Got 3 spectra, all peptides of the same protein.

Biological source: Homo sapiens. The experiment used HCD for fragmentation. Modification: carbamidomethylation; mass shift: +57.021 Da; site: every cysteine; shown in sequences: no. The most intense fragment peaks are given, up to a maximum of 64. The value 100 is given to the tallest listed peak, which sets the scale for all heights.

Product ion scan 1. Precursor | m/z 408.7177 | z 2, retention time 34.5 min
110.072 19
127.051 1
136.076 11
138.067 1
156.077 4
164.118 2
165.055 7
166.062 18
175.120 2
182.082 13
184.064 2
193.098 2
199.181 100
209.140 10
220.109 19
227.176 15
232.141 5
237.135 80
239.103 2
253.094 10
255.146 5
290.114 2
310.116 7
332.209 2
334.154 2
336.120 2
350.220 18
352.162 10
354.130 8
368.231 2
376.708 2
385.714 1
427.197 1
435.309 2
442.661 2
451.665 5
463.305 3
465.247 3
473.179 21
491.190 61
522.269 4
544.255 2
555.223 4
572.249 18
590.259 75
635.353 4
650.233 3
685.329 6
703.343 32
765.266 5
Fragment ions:
182.082: y1 +Y
239.103: y2 +G
354.130: y3 +N[Deamidated]
491.190: y4 +H
590.259: y5 +V
703.343: y6 +I
227.176: b2 +LI
463.305: b4 +VH
635.353: b6 +N[Deamidated]G
336.120: y3-18
473.179: y4-18
199.181: a2
435.309: a4
209.140: int. VH-28
237.135: int. VH
253.094: int. HN[Deamidated]
310.116: int. HN[Deamidated]G
350.220: int. IVH
352.162: int. VHN[Deamidated]
465.247: int. IVHN[Deamidated]
110.072: immonium H
136.076: immonium Y
Call: LIVHN[Deamidated]GY
Match confidence: firm, 99%

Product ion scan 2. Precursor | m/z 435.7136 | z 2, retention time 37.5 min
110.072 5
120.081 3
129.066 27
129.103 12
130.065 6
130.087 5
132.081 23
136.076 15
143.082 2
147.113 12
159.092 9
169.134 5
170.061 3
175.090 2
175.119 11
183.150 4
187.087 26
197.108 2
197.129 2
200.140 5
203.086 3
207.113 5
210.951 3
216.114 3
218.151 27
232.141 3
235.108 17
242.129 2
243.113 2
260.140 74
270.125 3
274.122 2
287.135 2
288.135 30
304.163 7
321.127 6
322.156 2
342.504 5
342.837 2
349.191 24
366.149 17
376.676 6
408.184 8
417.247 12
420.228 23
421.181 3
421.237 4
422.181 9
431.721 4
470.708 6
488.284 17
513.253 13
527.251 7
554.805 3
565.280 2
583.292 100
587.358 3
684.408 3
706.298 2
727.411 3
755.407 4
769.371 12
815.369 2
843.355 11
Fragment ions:
147.113: y1 +K
218.151: y2 +A
349.191: y3 +M
420.228: y4 +A
583.292: y5 +Y
769.371: y6 +W
288.135: b2 +TW
129.103: y1-18
130.087: y1-17
200.140: y2-18
376.676: y6-17(2+)
270.125: b2-18
706.298: b6-18
260.140: a2
175.090: int. AM-28
203.086: int. AM
207.113: int. YA-28
235.108: int. YA
274.122: int. AMA
366.149: int. YAM
136.076: immonium Y
159.092: immonium W
Call: TWYAMAK
Match confidence: firm, 99%

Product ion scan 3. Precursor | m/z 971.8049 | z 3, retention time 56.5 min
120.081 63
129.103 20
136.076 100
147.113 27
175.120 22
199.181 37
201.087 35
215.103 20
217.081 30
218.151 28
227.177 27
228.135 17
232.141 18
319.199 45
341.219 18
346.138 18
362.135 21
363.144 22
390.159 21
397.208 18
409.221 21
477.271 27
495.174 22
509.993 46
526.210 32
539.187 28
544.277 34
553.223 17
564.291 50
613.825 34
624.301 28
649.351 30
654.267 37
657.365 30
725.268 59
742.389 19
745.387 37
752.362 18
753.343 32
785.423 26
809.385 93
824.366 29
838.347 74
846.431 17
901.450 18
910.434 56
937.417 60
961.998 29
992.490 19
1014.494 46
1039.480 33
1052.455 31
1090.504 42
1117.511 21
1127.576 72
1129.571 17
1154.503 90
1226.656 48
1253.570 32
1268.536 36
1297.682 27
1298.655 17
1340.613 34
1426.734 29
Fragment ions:
147.113: y1 +K
218.151: y2 +A
319.199: y3 +T
477.271: y5 +SA
624.301: y6 +M[Oxidation]
752.362: y7 +Q
809.385: y8 +G
910.434: y9 +T
1039.480: y10 +E
1154.503: y11 +D
1253.570: y12 +V
1340.613: y13 +S
397.208: b4
544.277: b5 +F
657.365: b6 +L
785.423: b7 +Q
1014.494: b9 +DN
1127.576: b10 +I
1226.656: b11 +V
1297.682: b12 +A
1426.734: b13 +E
129.103: y1-18
745.387: y8-64
846.431: y9-64
1090.504: y11-64
201.087: int. AE
215.103: int. VD
228.135: int. NI
120.081: immonium F
Call: PEGLFLQDNIVAEFSVDETGQM[Oxidation]SATAK
Match confidence: firm, 99%

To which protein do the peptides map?
Retinol-binding protein 4 (RBP4, P02753).

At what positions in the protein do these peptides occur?
TWYAMAK (41-47), PEGLFLQDNIVAEFSVDETGQMSATAK (50-76), LIVHNGY (185-191).

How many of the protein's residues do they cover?
20% coverage, from 41 of 201 residues.